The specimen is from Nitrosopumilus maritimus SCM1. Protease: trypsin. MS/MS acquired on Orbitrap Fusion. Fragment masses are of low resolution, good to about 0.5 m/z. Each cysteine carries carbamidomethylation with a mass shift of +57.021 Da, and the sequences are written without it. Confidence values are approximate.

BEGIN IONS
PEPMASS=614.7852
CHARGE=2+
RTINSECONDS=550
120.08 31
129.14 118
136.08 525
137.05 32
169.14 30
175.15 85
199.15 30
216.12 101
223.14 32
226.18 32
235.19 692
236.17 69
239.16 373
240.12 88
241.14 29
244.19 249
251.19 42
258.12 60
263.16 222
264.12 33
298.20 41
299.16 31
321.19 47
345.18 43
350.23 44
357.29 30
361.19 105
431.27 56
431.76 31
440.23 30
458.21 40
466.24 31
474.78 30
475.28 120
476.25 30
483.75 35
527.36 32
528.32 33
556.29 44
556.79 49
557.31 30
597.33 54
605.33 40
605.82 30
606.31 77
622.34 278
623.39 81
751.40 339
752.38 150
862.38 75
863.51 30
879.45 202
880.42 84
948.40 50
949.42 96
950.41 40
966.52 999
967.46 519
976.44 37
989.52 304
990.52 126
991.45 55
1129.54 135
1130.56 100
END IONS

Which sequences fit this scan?
VYSQEFNGER
Match confidence: near certain, 99%

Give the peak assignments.
175.15 is y1; 361.19 is y3; 475.28 is y4; 622.34 is y5; 751.40 is y6; 879.45 is y7; 440.23 is y7++; 966.52 is y8; 483.75 is y8++; 1129.54 is y9; 263.16 is b2; 350.23 is b3; 458.21 is y4-NH3; 605.33 is y5-NH3; 862.38 is y7-NH3; 948.40 is y8-H2O; 949.42 is y8-NH3; 235.19 is a2; 605.82 is p-H2O++; 120.08 is imm. F; 136.08 is imm. Y; 476.25 is y4 M+1; 623.39 is y5 M+1; 752.38 is y6 M+1; 863.51 is y7-NH3 M+1; 880.42 is y7 M+1; 950.41 is y8-NH3 M+1; 967.46 is y8 M+1; 1130.56 is y9 M+1

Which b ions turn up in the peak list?
b2 and b3.

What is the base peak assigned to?
The annotation at m/z 966.52 is y8, which stands for the last 8 residues (SQEFNGER), charge 1+.

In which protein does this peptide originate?
Uncharacterized protein (Nmar_1594, A9A612), residues 32 to 41.

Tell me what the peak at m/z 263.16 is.
The peak at m/z 263.16 belongs to b2, i.e. the first 2 residues (VY), charge 1+.